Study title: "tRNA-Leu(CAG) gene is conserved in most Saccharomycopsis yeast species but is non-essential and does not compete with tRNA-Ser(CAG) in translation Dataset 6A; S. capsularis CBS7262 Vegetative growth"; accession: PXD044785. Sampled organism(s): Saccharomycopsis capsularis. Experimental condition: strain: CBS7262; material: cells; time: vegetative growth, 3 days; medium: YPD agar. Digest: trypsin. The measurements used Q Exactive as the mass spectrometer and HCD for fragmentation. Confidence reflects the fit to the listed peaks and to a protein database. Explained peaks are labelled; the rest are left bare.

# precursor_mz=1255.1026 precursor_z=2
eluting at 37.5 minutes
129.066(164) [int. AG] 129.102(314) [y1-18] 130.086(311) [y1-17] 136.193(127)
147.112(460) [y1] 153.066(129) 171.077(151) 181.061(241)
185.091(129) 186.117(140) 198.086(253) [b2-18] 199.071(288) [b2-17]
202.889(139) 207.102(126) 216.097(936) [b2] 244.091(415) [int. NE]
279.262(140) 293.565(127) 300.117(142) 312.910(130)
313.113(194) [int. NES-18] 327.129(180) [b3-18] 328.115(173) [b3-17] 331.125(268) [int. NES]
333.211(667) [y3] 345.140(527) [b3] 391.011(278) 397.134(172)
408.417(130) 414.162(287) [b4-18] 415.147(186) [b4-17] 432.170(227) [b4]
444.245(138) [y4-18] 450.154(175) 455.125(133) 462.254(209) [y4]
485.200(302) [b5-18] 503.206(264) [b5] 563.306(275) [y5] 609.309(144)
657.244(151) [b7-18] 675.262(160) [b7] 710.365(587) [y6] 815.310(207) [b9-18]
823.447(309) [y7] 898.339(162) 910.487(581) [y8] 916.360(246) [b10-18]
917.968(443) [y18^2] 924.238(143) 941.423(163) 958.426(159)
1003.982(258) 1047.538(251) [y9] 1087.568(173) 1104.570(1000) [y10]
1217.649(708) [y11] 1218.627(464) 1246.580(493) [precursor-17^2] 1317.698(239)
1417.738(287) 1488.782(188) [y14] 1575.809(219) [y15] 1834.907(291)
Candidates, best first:
1. TNESAGDGTTSATVLGHSIFTESVK (prob. 99%)
Modifications: none
Theoretical neutral mass: 2508.1980 Da
Precursor mass error: -2.9 ppm
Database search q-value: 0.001
Protein: Chaperone ATPase (DASC09_038760, A0AAV5QPB2)
Residues: 102-126
Measured neutral mass: 2508.191 Da
Residues the ladder does not order: T1-N2, G6-D7, G8-T10, A12-V14, S23-V24